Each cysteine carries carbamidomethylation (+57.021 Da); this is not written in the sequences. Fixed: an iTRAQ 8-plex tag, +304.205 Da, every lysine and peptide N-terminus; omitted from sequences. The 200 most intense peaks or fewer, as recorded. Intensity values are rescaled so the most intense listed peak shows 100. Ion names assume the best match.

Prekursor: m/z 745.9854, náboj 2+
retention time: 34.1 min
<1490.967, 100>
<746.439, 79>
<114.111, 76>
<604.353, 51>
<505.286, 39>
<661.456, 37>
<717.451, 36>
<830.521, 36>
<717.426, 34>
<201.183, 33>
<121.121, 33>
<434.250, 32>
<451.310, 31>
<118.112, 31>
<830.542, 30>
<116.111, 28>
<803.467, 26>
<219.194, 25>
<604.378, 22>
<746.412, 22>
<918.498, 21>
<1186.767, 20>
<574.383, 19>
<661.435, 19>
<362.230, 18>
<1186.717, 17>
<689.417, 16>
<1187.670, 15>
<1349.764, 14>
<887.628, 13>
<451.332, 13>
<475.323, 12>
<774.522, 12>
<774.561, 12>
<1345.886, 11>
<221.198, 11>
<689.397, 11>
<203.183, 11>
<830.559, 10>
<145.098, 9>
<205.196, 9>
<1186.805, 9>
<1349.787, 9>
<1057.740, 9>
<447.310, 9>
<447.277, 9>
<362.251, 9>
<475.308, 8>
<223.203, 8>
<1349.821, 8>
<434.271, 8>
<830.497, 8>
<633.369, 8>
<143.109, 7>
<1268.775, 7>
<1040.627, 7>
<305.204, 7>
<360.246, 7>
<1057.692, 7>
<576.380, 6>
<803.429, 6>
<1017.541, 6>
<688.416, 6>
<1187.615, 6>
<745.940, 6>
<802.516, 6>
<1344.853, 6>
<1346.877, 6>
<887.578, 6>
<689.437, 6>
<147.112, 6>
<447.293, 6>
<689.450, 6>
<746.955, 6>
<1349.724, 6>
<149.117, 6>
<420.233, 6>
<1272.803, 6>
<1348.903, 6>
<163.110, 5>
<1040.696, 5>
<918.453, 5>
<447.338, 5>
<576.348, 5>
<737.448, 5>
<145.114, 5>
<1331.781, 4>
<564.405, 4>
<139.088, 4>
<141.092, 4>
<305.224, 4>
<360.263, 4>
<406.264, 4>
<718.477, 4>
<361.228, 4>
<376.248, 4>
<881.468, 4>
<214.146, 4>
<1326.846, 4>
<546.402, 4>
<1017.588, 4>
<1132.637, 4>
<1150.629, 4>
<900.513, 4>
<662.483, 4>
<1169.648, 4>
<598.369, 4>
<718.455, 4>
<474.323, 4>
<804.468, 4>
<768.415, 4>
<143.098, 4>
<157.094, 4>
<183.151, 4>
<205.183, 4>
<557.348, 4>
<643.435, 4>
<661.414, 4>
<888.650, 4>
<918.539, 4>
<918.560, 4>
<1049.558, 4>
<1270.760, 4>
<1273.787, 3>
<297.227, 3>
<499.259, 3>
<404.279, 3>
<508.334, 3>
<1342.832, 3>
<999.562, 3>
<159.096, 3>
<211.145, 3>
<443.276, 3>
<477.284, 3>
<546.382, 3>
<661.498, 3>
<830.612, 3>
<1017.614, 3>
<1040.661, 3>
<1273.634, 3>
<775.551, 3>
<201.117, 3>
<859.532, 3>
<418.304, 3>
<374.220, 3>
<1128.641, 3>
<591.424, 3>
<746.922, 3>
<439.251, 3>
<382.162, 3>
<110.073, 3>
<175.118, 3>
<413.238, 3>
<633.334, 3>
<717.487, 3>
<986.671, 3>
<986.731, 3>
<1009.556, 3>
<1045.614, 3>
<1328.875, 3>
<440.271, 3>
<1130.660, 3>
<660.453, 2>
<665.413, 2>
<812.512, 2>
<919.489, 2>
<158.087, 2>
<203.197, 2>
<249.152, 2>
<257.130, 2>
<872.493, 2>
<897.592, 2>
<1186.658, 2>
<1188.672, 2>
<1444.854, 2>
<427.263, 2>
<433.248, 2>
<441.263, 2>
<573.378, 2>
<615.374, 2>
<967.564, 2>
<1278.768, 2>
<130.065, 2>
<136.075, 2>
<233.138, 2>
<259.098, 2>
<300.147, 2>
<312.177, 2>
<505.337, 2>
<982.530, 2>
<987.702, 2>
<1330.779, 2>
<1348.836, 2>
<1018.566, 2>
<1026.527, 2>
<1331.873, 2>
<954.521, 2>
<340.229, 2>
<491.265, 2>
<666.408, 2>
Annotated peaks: reporter ion at 114.11, reporter ion at 116.11, reporter ion at 118.11, reporter ion at 121.12, a1 at 406.26, b1 at 434.25, y1 at 451.31, b2 at 505.29, y2 at 564.41, b3 at 604.35, y3 at 661.46, a4 at 689.45, b4 at 717.45, b4+i at 718.46, y4 at 774.52, b5-18 at 812.51, b5 at 830.52, y5 at 887.63, y6 at 986.67, b7 at 1040.66, y7-17 at 1040.70, y7 at 1057.74, p at 1490.97
Ranking:
1. EAVILPIK | 99%
Chemical formula: C56[13C]14H123N15[15N]2O17
Error: -8.8 ppm
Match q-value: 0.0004
Neutral mass: 1489.956 Da

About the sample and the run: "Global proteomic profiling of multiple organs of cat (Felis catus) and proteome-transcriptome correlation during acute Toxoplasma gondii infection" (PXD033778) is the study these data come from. Sample: Felis catus. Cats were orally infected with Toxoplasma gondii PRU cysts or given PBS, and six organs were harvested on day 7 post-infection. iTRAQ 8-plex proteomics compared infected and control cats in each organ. Recorded for this sample: time: 7 days post-infection. Proteins were proteolysed with trypsin. Data acquired on TripleTOF 5600.